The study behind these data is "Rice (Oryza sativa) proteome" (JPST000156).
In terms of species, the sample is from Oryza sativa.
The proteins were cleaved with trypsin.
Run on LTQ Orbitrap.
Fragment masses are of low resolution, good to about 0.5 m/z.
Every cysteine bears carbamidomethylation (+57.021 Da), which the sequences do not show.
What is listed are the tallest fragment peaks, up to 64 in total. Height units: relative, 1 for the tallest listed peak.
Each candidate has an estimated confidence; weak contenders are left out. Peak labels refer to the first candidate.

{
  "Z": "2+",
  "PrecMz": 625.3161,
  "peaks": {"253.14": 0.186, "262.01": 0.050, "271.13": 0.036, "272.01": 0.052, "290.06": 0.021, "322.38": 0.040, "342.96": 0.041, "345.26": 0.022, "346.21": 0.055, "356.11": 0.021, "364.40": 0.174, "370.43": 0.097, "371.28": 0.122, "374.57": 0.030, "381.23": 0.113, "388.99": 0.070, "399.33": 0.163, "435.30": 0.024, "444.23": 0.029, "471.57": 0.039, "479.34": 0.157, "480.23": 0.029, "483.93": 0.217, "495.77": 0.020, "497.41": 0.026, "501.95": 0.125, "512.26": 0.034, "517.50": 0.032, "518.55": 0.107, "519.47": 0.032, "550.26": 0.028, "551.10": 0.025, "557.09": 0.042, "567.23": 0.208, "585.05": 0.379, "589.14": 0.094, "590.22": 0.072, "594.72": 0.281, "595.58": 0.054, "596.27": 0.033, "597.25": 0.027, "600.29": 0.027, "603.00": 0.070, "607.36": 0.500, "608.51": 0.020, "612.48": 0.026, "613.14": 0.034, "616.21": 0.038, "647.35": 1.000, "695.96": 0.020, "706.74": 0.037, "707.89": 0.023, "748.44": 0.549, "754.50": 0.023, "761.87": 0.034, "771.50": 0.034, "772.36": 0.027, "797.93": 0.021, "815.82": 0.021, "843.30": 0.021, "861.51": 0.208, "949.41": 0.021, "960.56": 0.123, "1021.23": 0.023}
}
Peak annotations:
y3	435.30
y4	550.26
y5	647.35
y6	748.44
y7	861.51
y8	960.56
b2	290.06
b2-H2O	272.01
b3-H2O	371.28
a2	262.01
Rank 1: ECVLTPDLFR
Est. probability: 0.99
Modifications: only the fixed ones
Elemental formula: C55H88N14O17S
Theoretical neutral mass: 1248.6173 Da
Precursor mass error: +0.3 ppm
Bonds covered: 6 of 9
Protein: 26S proteosome regulatory subunit-like (Os02g0697600, A3AAD9)
Organism: Oryza sativa
Neutral mass: 1248.618 Da
Order taken from the database: E1-C2, L8-R10